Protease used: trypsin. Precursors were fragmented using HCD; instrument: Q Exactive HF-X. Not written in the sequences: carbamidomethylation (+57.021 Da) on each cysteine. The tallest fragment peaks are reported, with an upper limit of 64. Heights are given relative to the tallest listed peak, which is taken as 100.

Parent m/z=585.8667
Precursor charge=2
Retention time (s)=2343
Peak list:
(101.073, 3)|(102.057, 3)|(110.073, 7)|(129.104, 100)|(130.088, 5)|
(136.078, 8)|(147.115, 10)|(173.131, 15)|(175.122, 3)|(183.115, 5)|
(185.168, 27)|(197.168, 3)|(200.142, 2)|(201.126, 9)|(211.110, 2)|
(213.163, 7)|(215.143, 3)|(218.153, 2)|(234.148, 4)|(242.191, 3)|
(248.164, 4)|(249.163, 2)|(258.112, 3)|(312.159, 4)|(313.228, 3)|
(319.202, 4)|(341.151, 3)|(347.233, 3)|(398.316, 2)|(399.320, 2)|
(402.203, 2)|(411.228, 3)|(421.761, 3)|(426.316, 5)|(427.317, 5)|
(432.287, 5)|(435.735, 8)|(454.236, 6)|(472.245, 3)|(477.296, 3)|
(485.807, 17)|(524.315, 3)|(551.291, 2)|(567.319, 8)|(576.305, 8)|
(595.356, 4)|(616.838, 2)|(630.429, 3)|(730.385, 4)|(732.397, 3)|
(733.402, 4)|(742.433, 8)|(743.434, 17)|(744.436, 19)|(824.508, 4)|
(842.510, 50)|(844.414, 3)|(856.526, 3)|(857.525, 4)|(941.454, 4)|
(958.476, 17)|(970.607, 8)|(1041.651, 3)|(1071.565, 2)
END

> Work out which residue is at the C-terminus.
Lysine, symbol K.

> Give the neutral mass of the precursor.
Mass (neutral) 1169.719 Da, computed as (m/z − 1.00728) × 2.

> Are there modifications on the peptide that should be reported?
No, nothing to report.

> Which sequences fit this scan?
1. SLKPDVVLATK	firm, 99%

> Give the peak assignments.
129.104 [y1-H2O] | 130.088 [y1-NH3] | 147.115 [y1] | 173.131 [a2] | 183.115 [b2-H2O] | 201.126 [b2] | 248.164 [y2] | 312.159 [internal PDV] | 319.202 [y3] | 411.228 [internal PDVV] | 421.761 [y8^2] | 432.287 [y4] | 477.296 [y9-NH3^2] | 485.807 [y9^2] | 524.315 [internal PDVVL] | 595.356 [internal PDVVLA] | 630.429 [y6] | 842.510 [y8] | 970.607 [y9]

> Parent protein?
High-affinity heme uptake system protein IsdE (isdE, A0A291KI21, Brochothrix thermosphacta), residues 104 to 114 (shared; other genes: 1).

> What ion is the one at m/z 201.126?
m/z 201.126 is assigned as b2, that is, the first 2 residues (SL), charge 1+.

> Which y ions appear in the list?
y1, y2, y3, y4, y6, y8 and y9.

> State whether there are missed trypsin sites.
None.